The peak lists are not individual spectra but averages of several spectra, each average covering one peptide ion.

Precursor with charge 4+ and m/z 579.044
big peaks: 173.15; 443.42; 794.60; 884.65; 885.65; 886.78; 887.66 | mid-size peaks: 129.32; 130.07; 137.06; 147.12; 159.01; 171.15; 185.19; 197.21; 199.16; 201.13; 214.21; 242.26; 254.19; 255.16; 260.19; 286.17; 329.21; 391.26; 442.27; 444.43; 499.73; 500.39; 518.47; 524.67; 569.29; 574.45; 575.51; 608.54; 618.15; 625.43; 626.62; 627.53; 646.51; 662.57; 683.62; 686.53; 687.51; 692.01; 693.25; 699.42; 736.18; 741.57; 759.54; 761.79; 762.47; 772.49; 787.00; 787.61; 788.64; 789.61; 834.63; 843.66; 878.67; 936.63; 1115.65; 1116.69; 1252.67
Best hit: SLQLVSNTFAHTLEEHDMLK
Confidence: secure, 98%
Also possible: nothing close
PTMs: none
Elemental formula: C101H161N27O33S
Monoisotopic mass: 2312.1471 Da
Ion assignments: y1+ at 147.12 | a2+ at 173.15 | b2+ at 201.13 | y2-H2O+ at 242.26 | y2+ at 260.19 | b3+ at 329.21 | y3+ at 391.26 | b4+ at 442.27 | y13+++ at 524.67 | y10++ at 626.62 | y12++ at 736.18 | b14-H2O++ at 762.47 | y6+ at 772.49 | y14++ or b8+ at 843.66 | y16++ at 936.63 | y9+ at 1115.65 | y9+ M+1 at 1116.69 | y10+ at 1252.67

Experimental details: Origin (species): Zea mays. Ions fragmented via HCD. MS2 resolution: low (0.5 m/z tolerance).